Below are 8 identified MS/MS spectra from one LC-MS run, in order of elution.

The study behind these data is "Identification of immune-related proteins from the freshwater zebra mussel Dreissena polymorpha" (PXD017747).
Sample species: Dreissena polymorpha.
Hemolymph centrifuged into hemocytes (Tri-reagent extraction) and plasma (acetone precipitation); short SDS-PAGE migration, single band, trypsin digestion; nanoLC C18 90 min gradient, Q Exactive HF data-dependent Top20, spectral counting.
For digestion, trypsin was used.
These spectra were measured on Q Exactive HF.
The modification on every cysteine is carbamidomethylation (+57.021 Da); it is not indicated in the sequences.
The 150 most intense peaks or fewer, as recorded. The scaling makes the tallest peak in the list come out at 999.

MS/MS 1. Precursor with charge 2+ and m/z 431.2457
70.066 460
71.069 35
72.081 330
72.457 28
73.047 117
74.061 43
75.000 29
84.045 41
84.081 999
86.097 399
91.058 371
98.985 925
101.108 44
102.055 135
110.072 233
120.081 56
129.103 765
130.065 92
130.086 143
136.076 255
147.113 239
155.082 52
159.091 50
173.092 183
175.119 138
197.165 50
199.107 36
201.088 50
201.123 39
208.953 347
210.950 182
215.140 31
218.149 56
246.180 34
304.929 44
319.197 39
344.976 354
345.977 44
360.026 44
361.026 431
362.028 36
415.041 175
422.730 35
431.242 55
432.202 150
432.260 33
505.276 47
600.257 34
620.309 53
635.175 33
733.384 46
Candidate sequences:
1. KLDWTAK [0.90]
Calculated mass: 860.4756 Da | Intensity explained: 35% | Backbone bonds with an ion: 6 of 6 | Precursor neutral mass: 860.477 Da | Order taken from the database: none
Ion assignments: {"74.061": "imm(T)", "84.081": "imm(K-17)", "86.097": "imm(L/I)", "101.108": "a1", "129.103": "y1-18", "130.086": "y1-17", "147.113": "y1", "159.091": "imm(W)", "201.123": "y2-17", "218.149": "y2", "319.197": "y3", "422.730": "parent-17^2", "431.242": "parent^2", "505.276": "y4", "620.309": "y5", "733.384": "y6"}

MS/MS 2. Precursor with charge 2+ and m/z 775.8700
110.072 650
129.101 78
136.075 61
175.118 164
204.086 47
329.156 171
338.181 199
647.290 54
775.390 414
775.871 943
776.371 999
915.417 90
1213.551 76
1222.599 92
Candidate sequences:
1. GRDHGLPSYTEYR [0.90]
Calculated mass: 1549.7274 Da | Intensity explained: 83% | Backbone bonds with an ion: 4 of 12 | Protein match: Peroxidasin (DPMN_039541, A0A9D4CW58) | Taxon: Dreissena polymorpha | Precursor neutral mass: 1549.725 Da | Order taken from the database: G1-D3, H4-L6, P7-E11
Ion assignments: {"110.072": "imm(H)", "136.075": "imm(Y)", "175.118": "y1", "329.156": "b3", "338.181": "y2", "775.871": "parent^2", "776.371": "parent^2 isotope", "915.417": "y7", "1213.551": "b11"}

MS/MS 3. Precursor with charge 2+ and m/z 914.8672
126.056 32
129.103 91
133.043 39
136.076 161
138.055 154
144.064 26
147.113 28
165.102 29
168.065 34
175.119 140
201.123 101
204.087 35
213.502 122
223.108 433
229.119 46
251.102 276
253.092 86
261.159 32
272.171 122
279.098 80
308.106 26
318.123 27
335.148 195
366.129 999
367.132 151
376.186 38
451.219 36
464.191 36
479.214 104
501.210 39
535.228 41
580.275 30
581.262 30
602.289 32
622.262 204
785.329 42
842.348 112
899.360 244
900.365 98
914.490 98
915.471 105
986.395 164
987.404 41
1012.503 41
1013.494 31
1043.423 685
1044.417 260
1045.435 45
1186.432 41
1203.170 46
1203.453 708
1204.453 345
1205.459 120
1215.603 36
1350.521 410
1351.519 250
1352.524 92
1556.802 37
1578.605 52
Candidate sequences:
1. SYDLFCGSGGYSAECR [0.99]
Calculated mass: 1827.7192 Da | Intensity explained: 80% | Backbone bonds with an ion: 14 of 15 | Protein match: Sushi domain-containing protein (DPMN_031693, A0A9D4RI95) | Taxon: Dreissena polymorpha | Precursor neutral mass: 1827.720 Da | Order taken from the database: S1-Y2
Ion assignments: {"133.043": "imm(C(cam))", "136.076": "imm(Y)", "175.119": "y1", "201.123": "internal-DL-28", "223.108": "a2", "229.119": "internal-DL", "251.102": "b2", "261.159": "internal-LF", "279.098": "internal-YD", "308.106": "internal-FC", "318.123": "y2-17", "335.148": "y2", "366.129": "b3", "367.132": "b3 isotope", "376.186": "internal-DLF", "451.219": "a4", "464.191": "y3", "479.214": "b4", "535.228": "y4", "622.262": "y5", "785.329": "y6", "842.348": "y7", "899.360": "y8", "900.365": "y8 isotope", "986.395": "y9", "987.404": "y9 isotope", "1043.423": "y10", "1186.432": "y11-17", "1203.453": "y11", "1204.453": "y11 isotope", "1205.459": "y11 2nd isotope", "1350.521": "y12", "1351.519": "y12 isotope", "1352.524": "y12 2nd isotope"}

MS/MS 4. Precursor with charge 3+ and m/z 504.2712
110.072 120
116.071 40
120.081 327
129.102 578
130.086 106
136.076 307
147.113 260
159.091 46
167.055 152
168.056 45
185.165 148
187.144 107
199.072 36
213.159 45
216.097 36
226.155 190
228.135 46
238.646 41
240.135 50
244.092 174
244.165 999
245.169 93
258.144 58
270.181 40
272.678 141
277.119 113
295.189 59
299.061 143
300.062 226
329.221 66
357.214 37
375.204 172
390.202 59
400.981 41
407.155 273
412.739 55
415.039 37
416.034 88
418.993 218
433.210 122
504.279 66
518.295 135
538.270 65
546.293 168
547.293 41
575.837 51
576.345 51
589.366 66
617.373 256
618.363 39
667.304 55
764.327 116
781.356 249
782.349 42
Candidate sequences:
1. VKEFLINEYMPK [0.99]
Calculated mass: 1509.7901 Da | Intensity explained: 66% | Backbone bonds with an ion: 8 of 11 | Precursor neutral mass: 1509.792 Da | Order taken from the database: V1-E3, F4-L5
Ion assignments: {"120.081": "imm(F)", "129.102": "y1-18", "130.086": "y1-17", "136.076": "imm(Y)", "147.113": "y1", "216.097": "internal-NE-28", "226.155": "y2-18", "228.135": "internal-IN", "240.135": "internal-KE-18", "244.092": "internal-NE", "244.165": "y2", "245.169": "y2 isotope", "258.144": "internal-KE", "277.119": "internal-EF", "329.221": "a3", "357.214": "b3", "375.204": "y3", "390.202": "internal-EFL", "407.155": "internal-NEY", "518.295": "internal-KEFL", "538.270": "y4", "617.373": "b5", "667.304": "y5", "764.327": "y6-17", "781.356": "y6"}

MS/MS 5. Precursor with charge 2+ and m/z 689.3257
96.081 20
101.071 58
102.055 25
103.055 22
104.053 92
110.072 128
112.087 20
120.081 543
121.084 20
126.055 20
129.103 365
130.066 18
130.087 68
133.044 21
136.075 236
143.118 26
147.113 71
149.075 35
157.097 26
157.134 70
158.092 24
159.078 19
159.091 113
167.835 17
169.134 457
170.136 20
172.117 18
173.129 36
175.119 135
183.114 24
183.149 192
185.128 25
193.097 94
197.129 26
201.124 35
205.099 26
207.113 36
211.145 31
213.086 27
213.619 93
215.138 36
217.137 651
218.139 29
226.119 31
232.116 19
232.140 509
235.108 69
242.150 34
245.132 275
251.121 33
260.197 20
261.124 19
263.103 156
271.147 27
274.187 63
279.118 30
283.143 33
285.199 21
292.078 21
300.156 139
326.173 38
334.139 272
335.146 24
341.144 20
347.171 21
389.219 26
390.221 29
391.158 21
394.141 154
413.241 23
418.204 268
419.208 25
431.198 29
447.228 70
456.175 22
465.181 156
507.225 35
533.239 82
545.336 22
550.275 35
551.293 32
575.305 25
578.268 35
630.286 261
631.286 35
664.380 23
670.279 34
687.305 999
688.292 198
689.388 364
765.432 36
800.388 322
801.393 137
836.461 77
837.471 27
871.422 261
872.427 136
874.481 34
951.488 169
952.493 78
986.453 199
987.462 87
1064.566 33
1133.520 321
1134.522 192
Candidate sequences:
1. IMFDAIGPDADGR [0.99]
Calculated mass: 1376.6395 Da | Intensity explained: 63% | Backbone bonds with an ion: 11 of 12 | Protein match: Sarcoplasmic calcium-binding protein (DPMN_026691, A0A9D4RCU4) | Taxon: Dreissena polymorpha | Precursor neutral mass: 1376.637 Da | Order taken from the database: I1-M2
Ion assignments: {"104.053": "imm(M)", "112.087": "imm(R-17)", "120.081": "imm(F)", "121.084": "imm(F) isotope", "157.134": "internal-AI-28", "158.092": "y1-17", "175.119": "y1", "185.128": "internal-AI", "213.086": "internal-PD", "217.137": "a2", "218.139": "a2 isotope", "232.140": "y2", "235.108": "internal-FD-28", "242.150": "internal-AIG", "245.132": "b2", "251.121": "internal-MF-28", "263.103": "internal-FD", "279.118": "internal-MF", "300.156": "internal-DAI", "334.139": "internal-FDA", "335.146": "internal-FDA isotope", "341.144": "internal-GPDA", "347.171": "y3", "394.141": "internal-MFD", "418.204": "y4", "419.208": "y4 isotope", "456.175": "internal-PDADG", "465.181": "internal-MFDA", "507.225": "b4", "533.239": "y5", "578.268": "b5", "630.286": "y6", "631.286": "y6 isotope", "670.279": "y7-17", "687.305": "y7", "800.388": "y8", "801.393": "y8 isotope", "871.422": "y9", "872.427": "y9 isotope", "986.453": "y10", "987.462": "y10 isotope", "1133.520": "y11", "1134.522": "y11 isotope"}

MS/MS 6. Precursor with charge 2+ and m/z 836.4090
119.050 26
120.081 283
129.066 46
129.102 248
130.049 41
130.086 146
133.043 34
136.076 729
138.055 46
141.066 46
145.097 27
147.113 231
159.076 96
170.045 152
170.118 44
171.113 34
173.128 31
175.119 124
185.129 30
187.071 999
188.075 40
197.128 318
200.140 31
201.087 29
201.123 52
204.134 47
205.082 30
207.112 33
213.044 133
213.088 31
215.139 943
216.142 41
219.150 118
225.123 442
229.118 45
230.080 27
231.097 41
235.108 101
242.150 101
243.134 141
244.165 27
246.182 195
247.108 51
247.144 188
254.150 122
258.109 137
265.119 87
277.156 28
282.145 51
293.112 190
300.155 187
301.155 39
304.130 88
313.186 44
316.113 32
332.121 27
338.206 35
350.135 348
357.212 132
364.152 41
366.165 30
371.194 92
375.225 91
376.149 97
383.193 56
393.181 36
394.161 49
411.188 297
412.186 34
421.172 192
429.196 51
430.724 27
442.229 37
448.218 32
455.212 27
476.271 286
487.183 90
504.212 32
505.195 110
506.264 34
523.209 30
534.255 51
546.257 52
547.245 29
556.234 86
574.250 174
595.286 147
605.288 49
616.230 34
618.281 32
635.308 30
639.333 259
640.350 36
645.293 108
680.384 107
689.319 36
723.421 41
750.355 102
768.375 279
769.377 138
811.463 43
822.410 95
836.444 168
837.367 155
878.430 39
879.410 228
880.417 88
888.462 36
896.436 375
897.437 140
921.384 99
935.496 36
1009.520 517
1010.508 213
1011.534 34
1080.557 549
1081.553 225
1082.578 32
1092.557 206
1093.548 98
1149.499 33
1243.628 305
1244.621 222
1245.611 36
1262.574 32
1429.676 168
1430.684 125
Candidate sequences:
1. ELGEYALQEYTEVK [0.99]
Calculated mass: 1670.8039 Da | Intensity explained: 70% | Backbone bonds with an ion: 12 of 13 | Protein match: Omega-crystallin (DPMN_137936, A0A9D4G6D6) | Taxon: Dreissena polymorpha | Precursor neutral mass: 1670.803 Da | Order taken from the database: E1-L2
Ion assignments: {"129.102": "y1-18", "130.086": "y1-17", "136.076": "imm(Y)", "147.113": "y1", "159.076": "internal-GE-28", "171.113": "internal-LG", "185.129": "internal-AL", "187.071": "internal-GE", "188.075": "internal-GE isotope", "201.123": "internal-EV-28", "207.112": "internal-YA-28", "213.088": "internal-TE-18", "215.139": "a2", "216.142": "a2 isotope", "225.123": "b2-18", "229.118": "internal-EV", "231.097": "internal-TE", "235.108": "internal-YA", "242.150": "internal-LQ", "243.134": "b2", "246.182": "y2", "247.108": "internal-YT-18", "258.109": "internal-QE", "265.119": "internal-YT", "282.145": "b3-18", "293.112": "internal-EY", "300.155": "b3", "301.155": "b3 isotope", "313.186": "internal-ALQ", "332.121": "internal-GEY-18", "350.135": "internal-GEY", "357.212": "y3-18", "364.152": "internal-EYA", "371.194": "internal-LQE", "375.225": "y3", "376.149": "internal-EYT-18", "394.161": "internal-EYT", "411.188": "b4-18", "421.172": "internal-QEY", "429.196": "b4", "442.229": "internal-ALQE", "476.271": "y4", "534.255": "internal-LQEY", "574.250": "b5-18", "639.333": "y5", "645.293": "b6-18", "768.375": "y6", "769.377": "y6 isotope", "878.430": "y7-18", "879.410": "y7-17", "880.417": "y7-17 isotope", "896.436": "y7", "897.437": "y7 isotope", "1009.520": "y8", "1080.557": "y9", "1081.553": "y9 isotope", "1243.628": "y10", "1244.621": "y10 isotope", "1429.676": "y12", "1430.684": "y12 isotope"}

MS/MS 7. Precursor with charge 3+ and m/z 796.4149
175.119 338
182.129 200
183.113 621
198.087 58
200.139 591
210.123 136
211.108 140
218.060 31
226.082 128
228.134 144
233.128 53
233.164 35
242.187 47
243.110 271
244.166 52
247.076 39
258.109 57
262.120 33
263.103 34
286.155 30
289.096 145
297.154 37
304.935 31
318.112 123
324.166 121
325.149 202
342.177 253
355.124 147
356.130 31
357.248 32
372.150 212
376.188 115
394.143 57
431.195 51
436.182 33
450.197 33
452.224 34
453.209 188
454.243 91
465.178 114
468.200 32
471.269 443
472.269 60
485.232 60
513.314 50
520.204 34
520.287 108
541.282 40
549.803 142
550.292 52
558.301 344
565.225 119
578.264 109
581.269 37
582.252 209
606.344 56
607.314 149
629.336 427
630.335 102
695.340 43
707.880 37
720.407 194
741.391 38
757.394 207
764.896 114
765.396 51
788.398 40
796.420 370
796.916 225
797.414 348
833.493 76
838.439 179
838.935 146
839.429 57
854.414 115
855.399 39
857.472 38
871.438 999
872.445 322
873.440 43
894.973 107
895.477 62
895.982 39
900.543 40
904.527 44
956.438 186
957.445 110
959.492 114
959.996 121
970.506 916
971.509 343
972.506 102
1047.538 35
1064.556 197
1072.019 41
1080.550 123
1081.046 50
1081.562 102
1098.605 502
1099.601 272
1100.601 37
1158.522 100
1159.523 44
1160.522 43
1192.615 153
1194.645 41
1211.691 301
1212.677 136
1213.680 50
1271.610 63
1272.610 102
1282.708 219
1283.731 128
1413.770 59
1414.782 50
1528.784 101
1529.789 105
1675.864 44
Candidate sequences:
1. QVNQELFDMALKVNQASPAQR [0.90]
Calculated mass: 2386.2063 Da | Intensity explained: 72% | Backbone bonds with an ion: 17 of 20 | Protein match: Alpha-macroglobulin receptor-binding domain-containing protein (DPMN_187016, A0A9D4DN83) | Taxon: Dreissena polymorpha | Precursor neutral mass: 2386.223 Da | Order taken from the database: Q1-V2, P18-Q20
Ion assignments: {"175.119": "y1", "200.139": "a2", "210.123": "b2-18", "211.108": "b2-17", "228.134": "b2", "242.187": "internal-LK", "243.110": "internal-NQ", "247.076": "internal-DM", "258.109": "internal-QE", "263.103": "internal-FD", "286.155": "y2-17", "297.154": "internal-PAQ", "318.112": "internal-DMA", "324.166": "b3-18", "325.149": "b3-17", "342.177": "b3", "372.150": "internal-NQE", "376.188": "internal-LFD", "394.143": "internal-FDM", "431.195": "internal-DMAL", "452.224": "b4-18", "453.209": "b4-17", "454.243": "y4-17", "465.178": "internal-FDMA", "471.269": "y4", "472.269": "y4 isotope", "485.232": "internal-NQEL", "541.282": "y5-17", "549.803": "y10^2", "558.301": "y5", "581.269": "b5-18", "582.252": "b5-17", "606.344": "y11^2", "629.336": "y6", "630.335": "y6 isotope", "695.340": "b6-17", "757.394": "y7", "764.896": "y14^2", "765.396": "y14^2 isotope", "838.439": "y15^2", "838.935": "y15^2 isotope", "839.429": "y15^2 2nd isotope", "854.414": "y8-17", "871.438": "y8", "872.445": "y8 isotope", "894.973": "y16^2", "895.477": "y16^2 isotope", "895.982": "y16^2 2nd isotope", "956.438": "b8-18", "957.445": "b8-18 isotope", "959.492": "y17^2", "959.996": "y17^2 isotope", "970.506": "y9", "971.509": "y9 isotope", "972.506": "y9 2nd isotope", "1072.019": "y19-17^2", "1080.550": "y19^2", "1081.046": "y19^2 isotope", "1098.605": "y10", "1099.601": "y10 isotope", "1100.601": "y10 2nd isotope", "1158.522": "b10-18", "1159.523": "b10-18 isotope", "1160.522": "b10-18 2nd isotope", "1194.645": "y11-17", "1211.691": "y11", "1271.610": "b11-18", "1272.610": "b11-17", "1282.708": "y12", "1413.770": "y13", "1414.782": "y13 isotope", "1528.784": "y14", "1529.789": "y14 isotope", "1675.864": "y15"}

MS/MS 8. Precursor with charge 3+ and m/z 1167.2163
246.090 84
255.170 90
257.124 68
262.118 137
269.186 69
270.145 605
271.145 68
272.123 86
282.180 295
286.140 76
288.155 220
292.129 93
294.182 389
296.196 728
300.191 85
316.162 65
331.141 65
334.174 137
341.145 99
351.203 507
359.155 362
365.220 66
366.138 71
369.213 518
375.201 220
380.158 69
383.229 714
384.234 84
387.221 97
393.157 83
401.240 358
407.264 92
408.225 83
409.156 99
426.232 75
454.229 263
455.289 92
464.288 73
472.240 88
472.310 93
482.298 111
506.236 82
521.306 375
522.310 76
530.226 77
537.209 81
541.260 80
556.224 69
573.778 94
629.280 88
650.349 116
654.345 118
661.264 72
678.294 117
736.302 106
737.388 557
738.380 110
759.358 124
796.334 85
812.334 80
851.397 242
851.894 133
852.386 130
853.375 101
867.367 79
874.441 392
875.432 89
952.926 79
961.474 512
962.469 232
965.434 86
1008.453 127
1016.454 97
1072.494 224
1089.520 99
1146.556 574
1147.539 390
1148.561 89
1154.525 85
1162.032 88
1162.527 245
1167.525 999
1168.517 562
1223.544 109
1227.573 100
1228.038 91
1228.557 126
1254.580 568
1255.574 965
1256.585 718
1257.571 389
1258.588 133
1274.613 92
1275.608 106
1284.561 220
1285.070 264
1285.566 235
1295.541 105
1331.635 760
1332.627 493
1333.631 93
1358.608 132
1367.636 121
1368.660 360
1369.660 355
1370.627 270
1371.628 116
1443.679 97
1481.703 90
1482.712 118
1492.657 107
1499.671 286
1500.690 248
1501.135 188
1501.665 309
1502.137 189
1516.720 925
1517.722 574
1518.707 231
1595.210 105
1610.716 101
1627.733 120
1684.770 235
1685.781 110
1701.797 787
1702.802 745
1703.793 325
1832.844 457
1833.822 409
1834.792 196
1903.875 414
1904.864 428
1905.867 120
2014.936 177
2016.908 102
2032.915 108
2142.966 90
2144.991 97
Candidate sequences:
1. LSISVGDLFNMYQQAMGQGQGQGQSHSENLFK [0.98]
Calculated mass: 3498.6296 Da | Intensity explained: 56% | Backbone bonds with an ion: 20 of 31 | Protein match: Vitellogenin domain-containing protein (DPMN_192633, A0A9D4BFA6) | Taxon: Dreissena polymorpha | Precursor neutral mass: 3498.627 Da | Order taken from the database: L1-S4, V5-F9, Y12-Q13, G17-Q18, G19-Q20, F31-K32
Ion assignments: {"246.090": "internal-NM", "257.124": "internal-QQ", "262.118": "internal-FN", "270.145": "internal-SIS-18", "271.145": "internal-SIS-18 isotope", "272.123": "internal-VGD", "282.180": "internal-ISV-18", "286.140": "internal-GDL", "288.155": "internal-SIS", "292.129": "internal-YQ", "294.182": "y2", "296.196": "b3-18", "300.191": "internal-ISV", "331.141": "internal-QAM", "359.155": "internal-SVGD", "375.201": "internal-LFN", "383.229": "b4-18", "384.234": "b4-18 isotope", "387.221": "internal-SISV", "393.157": "internal-FNM", "401.240": "b4", "407.264": "y3", "409.156": "internal-NMY", "472.240": "y8-18^2", "482.298": "b5-18", "521.306": "y4", "522.310": "y4 isotope", "537.209": "internal-NMYQ", "556.224": "internal-FNMY", "573.778": "y10^2", "650.349": "y5", "654.345": "b7-18", "737.388": "y6", "851.397": "y16^2", "851.894": "y16^2 isotope", "874.441": "y7", "961.474": "y8", "962.469": "y8 isotope", "1016.454": "y19^2", "1072.494": "y9-17", "1089.520": "y9", "1146.556": "y10", "1162.032": "y21^2", "1227.573": "y22^2", "1257.571": "y11-17", "1274.613": "y11", "1275.608": "y11 isotope", "1284.561": "y23^2", "1285.070": "y23^2 isotope", "1285.566": "y23^2 2nd isotope", "1331.635": "y12", "1499.671": "y14-17", "1516.720": "y14", "1517.722": "y14 isotope", "1595.210": "b30-17^2", "1627.733": "y15-17", "1684.770": "y16-17", "1685.781": "y16-17 isotope", "1701.797": "y16", "1702.802": "y16 isotope", "1703.793": "y16 2nd isotope", "1832.844": "y17", "1903.875": "y18", "1904.864": "y18 isotope", "1905.867": "y18 2nd isotope", "2014.936": "y19-17", "2142.966": "y20-17"}